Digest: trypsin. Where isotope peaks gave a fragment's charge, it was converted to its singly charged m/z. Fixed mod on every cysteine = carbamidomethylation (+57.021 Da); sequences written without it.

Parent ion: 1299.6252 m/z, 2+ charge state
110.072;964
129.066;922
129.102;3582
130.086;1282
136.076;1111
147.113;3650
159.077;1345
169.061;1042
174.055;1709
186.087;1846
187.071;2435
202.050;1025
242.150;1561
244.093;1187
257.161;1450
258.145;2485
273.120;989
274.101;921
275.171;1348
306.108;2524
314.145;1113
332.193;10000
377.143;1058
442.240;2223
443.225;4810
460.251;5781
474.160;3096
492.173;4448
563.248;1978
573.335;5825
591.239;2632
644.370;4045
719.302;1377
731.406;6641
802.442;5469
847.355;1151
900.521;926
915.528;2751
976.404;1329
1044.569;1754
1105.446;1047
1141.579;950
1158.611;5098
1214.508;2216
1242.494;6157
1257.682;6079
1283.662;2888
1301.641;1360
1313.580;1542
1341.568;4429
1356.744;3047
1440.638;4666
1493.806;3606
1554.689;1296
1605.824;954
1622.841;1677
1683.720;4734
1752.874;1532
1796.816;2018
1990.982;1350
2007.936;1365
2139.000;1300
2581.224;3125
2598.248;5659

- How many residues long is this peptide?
  23 residues in total.

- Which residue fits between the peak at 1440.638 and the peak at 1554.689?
  A residue mass of 114.043, that of asparagine (N), matches the observed gap of 114.051.

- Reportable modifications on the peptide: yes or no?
  Yes. Mods: dioxidation on W4.

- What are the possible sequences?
  * DASW(diox)VQQEEHVVNELASALQGQK, 0.90

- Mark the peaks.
  110.072: immonium H, 129.102: y1-H2O, 130.086: y1-NH3, 147.113: y1, 159.077: a2, 169.061: b2-H2O, 186.087: QG internal, 187.071: b2, 242.150: LQ internal, 244.093: NE internal, 257.161: y2-H2O, 258.145: y2-NH3, 274.101: b3, 275.171: y2, 306.108: SW(diox) internal, 314.145: QGQ internal, 332.193: y3, 377.143: ASW(diox) internal, 442.240: y4-H2O, 443.225: y4-NH3, 460.251: y4, 474.160: b4-H2O, 492.173: b4, 563.248: a5, 573.335: y5, 591.239: b5, 644.370: y6, 719.302: b6, 731.406: y7, 802.442: y8, 847.355: b7, 915.528: y9, 976.404: b8, 1044.569: y10, 1105.446: b9, 1141.579: y11-NH3, 1158.611: y11, 1214.508: a10, 1242.494: b10, 1257.682: y12, 1313.580: a11, 1341.568: b11, 1356.744: y13, 1440.638: b12, 1493.806: y14, 1554.689: b13, 1605.824: y15-NH3, 1622.841: y15, 1683.720: b14, 1796.816: b15, 1990.982: y18-NH3, 2139.000: b19, 2598.248: precursor

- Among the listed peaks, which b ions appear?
  b2, b3, b4, b5, b6, b7, b8, b9, b10, b11, b12, b13, b14, b15 and b19.